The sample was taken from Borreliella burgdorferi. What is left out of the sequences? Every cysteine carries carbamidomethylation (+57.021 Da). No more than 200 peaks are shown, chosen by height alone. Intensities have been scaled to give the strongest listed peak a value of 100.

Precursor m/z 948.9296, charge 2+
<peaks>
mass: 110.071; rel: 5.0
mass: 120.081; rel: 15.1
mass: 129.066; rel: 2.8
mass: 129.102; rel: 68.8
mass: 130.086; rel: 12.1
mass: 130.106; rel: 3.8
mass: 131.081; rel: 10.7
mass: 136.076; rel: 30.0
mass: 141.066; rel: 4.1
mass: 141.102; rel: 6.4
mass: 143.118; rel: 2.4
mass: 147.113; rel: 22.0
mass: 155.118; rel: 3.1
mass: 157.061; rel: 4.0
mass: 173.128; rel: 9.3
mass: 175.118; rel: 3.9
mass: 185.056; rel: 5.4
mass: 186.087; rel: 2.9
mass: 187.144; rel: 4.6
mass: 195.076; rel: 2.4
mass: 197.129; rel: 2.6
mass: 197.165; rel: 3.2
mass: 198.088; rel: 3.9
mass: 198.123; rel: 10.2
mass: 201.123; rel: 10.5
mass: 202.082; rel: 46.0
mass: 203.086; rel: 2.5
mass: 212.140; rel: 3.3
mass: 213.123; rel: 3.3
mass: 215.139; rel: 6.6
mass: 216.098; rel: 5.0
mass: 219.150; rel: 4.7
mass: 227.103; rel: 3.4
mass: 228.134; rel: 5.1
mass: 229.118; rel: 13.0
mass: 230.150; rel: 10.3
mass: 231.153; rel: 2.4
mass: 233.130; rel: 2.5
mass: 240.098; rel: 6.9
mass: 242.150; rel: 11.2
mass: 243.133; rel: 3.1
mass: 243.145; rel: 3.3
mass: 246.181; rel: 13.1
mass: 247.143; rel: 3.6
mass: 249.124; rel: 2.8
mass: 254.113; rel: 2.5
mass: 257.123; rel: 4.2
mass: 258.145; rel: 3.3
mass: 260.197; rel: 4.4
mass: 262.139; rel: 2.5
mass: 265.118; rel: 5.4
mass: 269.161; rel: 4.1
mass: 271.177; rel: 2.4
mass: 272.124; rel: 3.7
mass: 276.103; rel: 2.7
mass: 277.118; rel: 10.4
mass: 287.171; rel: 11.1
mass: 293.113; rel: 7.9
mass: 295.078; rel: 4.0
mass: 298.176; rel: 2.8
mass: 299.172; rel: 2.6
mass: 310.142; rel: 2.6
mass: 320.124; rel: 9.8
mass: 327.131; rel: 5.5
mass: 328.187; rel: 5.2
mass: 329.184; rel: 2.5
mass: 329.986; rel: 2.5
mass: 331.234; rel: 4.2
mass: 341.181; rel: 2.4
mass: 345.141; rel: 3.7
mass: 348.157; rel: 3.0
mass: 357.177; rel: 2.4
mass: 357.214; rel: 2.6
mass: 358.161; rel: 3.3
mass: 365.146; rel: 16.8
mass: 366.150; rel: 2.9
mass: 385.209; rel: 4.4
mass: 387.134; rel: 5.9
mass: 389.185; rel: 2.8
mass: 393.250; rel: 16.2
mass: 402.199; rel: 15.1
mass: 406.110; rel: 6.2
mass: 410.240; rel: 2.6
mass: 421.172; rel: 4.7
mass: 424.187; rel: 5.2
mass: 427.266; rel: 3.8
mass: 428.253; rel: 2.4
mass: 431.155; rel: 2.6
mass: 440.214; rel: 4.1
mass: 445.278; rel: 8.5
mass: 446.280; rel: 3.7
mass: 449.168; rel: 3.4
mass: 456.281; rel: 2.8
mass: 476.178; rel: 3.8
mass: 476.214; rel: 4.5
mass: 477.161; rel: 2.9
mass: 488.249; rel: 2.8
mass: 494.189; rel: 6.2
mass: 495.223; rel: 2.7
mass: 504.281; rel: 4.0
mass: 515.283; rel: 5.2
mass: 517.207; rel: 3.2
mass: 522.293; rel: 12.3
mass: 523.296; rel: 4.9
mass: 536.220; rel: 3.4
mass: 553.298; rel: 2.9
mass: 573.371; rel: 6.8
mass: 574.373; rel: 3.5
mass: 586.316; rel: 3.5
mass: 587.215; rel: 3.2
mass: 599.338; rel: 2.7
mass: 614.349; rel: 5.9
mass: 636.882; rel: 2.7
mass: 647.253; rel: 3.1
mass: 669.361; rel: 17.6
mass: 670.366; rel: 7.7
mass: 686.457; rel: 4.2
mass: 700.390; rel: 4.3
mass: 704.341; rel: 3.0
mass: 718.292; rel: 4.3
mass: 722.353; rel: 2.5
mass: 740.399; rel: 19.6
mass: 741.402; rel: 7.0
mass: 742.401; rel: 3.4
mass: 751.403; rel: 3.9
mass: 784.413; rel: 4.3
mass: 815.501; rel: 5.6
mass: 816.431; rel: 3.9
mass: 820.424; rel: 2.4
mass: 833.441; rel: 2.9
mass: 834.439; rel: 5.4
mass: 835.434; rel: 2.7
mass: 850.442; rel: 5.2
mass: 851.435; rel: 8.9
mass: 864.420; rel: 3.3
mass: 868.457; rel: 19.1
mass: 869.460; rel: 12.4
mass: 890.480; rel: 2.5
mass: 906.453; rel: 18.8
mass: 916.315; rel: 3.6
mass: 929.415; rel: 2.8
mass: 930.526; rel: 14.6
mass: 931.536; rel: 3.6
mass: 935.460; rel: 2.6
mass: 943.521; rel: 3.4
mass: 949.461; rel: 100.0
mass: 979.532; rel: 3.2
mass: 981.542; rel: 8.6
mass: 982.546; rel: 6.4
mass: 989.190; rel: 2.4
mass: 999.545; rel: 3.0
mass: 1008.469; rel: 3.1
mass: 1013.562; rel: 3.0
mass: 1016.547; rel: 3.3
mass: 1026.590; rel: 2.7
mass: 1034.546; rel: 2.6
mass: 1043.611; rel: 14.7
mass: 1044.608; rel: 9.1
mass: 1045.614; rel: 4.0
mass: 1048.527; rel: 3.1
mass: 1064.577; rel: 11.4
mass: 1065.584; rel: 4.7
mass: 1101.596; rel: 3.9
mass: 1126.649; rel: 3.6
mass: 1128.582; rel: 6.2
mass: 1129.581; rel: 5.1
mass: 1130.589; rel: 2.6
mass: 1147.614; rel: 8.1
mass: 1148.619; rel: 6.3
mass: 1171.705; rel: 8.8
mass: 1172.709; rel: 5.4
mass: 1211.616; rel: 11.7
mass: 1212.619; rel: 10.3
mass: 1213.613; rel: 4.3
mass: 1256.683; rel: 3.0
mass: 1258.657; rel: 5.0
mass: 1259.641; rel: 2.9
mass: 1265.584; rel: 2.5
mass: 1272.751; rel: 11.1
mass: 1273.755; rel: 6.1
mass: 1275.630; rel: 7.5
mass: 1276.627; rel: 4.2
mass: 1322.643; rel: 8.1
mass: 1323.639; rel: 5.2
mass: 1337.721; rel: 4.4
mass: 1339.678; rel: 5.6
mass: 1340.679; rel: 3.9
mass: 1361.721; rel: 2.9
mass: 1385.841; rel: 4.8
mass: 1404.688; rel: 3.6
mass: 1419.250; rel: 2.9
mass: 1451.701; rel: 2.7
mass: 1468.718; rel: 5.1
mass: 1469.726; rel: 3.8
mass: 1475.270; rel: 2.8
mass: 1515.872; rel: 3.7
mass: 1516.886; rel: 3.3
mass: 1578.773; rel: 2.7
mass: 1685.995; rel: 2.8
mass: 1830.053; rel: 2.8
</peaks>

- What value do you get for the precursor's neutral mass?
  A neutral mass of 1895.845 Da follows from (m/z − 1.00728) × 2.

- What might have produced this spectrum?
  SNYEQM(ox)M(ox)IQAFEFVK (confidence 0.99)

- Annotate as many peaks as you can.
  129.102 -> y(1)-18, 202.082 -> b(2), 136.076 -> immonium Y, 147.113 -> y(1), 740.399 -> y(6), 868.457 -> y(7), 669.361 -> y(5), 365.146 -> b(3), 393.250 -> y(3), 120.081 -> immonium F, 246.181 -> y(2), 869.460 -> y(7) iso1, 522.293 -> y(4), 130.086 -> y(1)-17, 1211.616 -> y(10)-64, 1064.577 -> y(9)-64, 1212.619 -> y(10)-64 iso1, 851.435 -> y(7)-17, 981.542 -> y(8), 670.366 -> y(5) iso1, 741.402 -> y(6) iso1, 982.546 -> y(8) iso1, 494.189 -> b(4), 1128.582 -> y(9), 1339.678 -> y(11)-64, 185.056 -> b(2)-17, 850.442 -> y(7)-18, 424.187 -> internal-FEF, 1129.581 -> y(9) iso1, 1468.718 -> y(12)-64, 523.296 -> y(4) iso1, 421.172 -> internal-YEQ, 1065.584 -> y(9)-64 iso1, 476.214 -> internal-QAFE, 1213.613 -> y(10)-64 iso2, 504.281 -> y(4)-18, 1340.679 -> y(11)-64 iso1, 476.178 -> b(4)-18, 1469.726 -> y(12)-64 iso1, 130.106 -> y(1)-18 iso1, 916.315 -> b(7), 536.220 -> internal-QM(ox)M(ox)I, 742.401 -> y(6) iso2, 348.157 -> internal-AFE, 477.161 -> b(4)-17, 366.150 -> b(3) iso1, 389.185 -> internal-M(ox)IQ, 495.223 -> internal-AFEF, 1130.589 -> y(9) iso2, 203.086 -> b(2) iso1

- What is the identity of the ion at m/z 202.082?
  That's b(2) at m/z 202.082, in other words the first 2 residues (SN), charge 1+.

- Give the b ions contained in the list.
  b2, b3, b4 and b7.